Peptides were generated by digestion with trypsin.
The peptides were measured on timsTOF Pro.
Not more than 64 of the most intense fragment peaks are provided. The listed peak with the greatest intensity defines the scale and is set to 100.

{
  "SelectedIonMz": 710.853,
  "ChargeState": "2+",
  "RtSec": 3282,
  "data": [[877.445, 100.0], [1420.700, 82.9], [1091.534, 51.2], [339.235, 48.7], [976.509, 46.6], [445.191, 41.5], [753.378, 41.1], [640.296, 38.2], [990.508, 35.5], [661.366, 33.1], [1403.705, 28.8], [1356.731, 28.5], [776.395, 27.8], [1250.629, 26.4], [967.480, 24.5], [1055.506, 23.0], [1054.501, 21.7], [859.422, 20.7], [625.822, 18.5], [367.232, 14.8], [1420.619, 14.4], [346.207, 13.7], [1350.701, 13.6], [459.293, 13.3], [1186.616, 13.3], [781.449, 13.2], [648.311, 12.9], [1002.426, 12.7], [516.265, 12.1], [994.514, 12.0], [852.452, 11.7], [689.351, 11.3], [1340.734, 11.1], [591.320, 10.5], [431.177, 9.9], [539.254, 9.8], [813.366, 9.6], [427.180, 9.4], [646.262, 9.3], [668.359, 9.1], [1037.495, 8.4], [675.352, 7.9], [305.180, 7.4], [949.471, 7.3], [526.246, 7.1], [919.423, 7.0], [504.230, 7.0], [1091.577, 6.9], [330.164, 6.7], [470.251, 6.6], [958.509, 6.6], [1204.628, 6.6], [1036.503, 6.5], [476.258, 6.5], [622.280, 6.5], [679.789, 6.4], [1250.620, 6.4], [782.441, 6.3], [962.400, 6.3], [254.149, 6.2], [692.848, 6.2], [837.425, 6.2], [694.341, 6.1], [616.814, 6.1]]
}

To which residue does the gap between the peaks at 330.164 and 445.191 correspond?
With a residue mass of 115.027, aspartate (D) matches the gap of 115.027.

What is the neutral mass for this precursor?
1419.691 Da = 2 × (m/z − 1.00728).

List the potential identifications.
TDIDVTDAMIAQK
Probability correct: 0.99

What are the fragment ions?
b(3)	330.164
y(3)	346.207
b(4)-H2O	427.180
internal-DVTD	431.177
b(4)	445.191
y(4)	459.293
b(5)-H2O	526.246
y(6)	661.366
y(7)	776.395
b(8)-H2O	813.366
y(8)-H2O	859.422
y(8)	877.445
y(9)-H2O	958.509
b(9)	962.400
y(9)	976.509
y(10)	1091.534
y(11)-H2O	1186.616
y(11)	1204.628
prec	1420.700

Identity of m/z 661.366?
For m/z 661.366, the assignment is y(6): the last 6 residues (AMIAQK), charge 1+.

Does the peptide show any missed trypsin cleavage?
There are none.